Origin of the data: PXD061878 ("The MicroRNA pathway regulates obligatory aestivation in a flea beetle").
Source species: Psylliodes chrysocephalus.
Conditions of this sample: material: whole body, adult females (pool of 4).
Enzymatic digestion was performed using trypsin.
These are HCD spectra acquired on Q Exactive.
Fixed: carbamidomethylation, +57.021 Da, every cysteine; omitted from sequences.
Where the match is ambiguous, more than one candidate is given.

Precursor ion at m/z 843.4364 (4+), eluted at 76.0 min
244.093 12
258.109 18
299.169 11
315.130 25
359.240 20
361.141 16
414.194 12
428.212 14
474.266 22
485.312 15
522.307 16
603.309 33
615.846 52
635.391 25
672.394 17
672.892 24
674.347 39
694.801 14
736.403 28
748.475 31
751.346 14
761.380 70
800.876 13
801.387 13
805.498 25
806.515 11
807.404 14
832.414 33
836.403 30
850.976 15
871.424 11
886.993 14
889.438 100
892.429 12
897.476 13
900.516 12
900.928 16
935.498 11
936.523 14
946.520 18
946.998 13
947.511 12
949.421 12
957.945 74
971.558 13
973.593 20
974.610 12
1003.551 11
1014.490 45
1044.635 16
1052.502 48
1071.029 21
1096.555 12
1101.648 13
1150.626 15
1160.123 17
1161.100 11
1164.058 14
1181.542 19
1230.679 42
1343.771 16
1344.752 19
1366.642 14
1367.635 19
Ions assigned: no assignments
Suggested sequence: no peptide assigned